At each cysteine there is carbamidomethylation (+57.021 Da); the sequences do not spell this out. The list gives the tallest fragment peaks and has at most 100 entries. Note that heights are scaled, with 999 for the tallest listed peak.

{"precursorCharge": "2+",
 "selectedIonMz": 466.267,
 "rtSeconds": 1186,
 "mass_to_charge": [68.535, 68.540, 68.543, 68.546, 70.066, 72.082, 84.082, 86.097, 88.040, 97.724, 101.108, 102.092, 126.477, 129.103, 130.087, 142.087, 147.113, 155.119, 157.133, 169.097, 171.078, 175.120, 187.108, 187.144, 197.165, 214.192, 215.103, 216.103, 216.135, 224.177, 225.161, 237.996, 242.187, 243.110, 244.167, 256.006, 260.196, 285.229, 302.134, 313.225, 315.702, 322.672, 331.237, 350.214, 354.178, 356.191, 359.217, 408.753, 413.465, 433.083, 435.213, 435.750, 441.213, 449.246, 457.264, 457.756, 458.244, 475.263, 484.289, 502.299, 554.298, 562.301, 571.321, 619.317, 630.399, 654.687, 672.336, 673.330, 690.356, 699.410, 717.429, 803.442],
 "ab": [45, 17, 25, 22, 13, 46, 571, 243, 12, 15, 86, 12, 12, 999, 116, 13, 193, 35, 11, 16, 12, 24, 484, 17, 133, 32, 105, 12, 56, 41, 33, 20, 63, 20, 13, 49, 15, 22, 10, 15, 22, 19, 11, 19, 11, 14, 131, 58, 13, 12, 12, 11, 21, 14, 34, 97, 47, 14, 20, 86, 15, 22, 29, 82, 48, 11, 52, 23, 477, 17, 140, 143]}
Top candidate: KIAGSAQTR
Estimated confidence: 90%
Competing matches: -
Modifications: none
Theoretical neutral mass: 930.5247 Da
Measured neutral mass: 930.519 Da
Order taken from the database: A6-T8
Fragment ions:
84.08 → imm. K-NH3
86.10 → imm. L/I
101.11 → a1
175.12 → y1
214.19 → a2
224.18 → b2-H2O
225.16 → b2-NH3
242.19 → b2
285.23 → a3
313.23 → b3
457.26 → precursor-H2O++
457.76 → precursor-NH3++
475.26 → y4
562.30 → y5
619.32 → y6
673.33 → y7-NH3
690.36 → y7
803.44 → y8
Probably co-isolated: DVSKGNAIK, 2+, precursor 466.26. Ions: y1 147.11, b2 215.10, y2 260.20, b3 302.13, y3 331.24, y5 502.30, y6 630.40, b7 672.34, y7 717.43

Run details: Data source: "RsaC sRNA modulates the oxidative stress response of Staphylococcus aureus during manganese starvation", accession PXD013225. This sample is of Staphylococcus aureus origin. The sample: material: cytoplasmic proteins; method: label-free nanoLC-MS/MS. Protein digestion was performed with trypsin.